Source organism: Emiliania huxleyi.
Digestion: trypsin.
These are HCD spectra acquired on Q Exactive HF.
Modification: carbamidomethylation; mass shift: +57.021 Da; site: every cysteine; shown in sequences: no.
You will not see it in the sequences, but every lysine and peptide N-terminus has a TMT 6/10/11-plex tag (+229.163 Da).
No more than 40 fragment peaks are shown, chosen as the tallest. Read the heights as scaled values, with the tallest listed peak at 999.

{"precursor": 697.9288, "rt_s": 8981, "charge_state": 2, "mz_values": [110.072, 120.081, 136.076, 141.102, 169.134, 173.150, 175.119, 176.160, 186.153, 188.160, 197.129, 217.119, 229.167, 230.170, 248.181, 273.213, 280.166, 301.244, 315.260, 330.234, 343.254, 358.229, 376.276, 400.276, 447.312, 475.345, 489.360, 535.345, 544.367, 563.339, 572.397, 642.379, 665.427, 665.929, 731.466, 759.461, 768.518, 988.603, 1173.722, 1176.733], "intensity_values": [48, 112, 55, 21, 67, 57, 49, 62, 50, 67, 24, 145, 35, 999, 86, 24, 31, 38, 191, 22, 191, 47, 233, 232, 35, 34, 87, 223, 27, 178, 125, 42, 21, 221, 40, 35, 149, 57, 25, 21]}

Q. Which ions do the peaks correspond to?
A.
* 376.276 = y1 +K
* 489.360 = y2 +L
* 343.254 = b1 +I
* 400.276 = b2 +G
* 563.339 = b3 +Y
* 759.461 = b5 +PV
* 572.397 = y3-CH4SO
* 768.518 = y5-CH4SO
* 988.603 = y7-CH4SO
* 642.379 = b4-H2O
* 315.260 = a1
* 535.345 = a3
* 731.466 = a5
* 665.929 = precursor-CH4SO 2+
* 136.076 = Imm-Y
* 230.170 = cleaved tag

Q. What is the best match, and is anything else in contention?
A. IGYPVM[Oxidation]LK
Reliability: almost certain

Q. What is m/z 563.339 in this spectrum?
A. Peak at m/z 563.339, assigned b3: the first 3 residues (IGY), charge 1+.

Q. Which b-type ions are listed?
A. b1, b2, b3 and b5.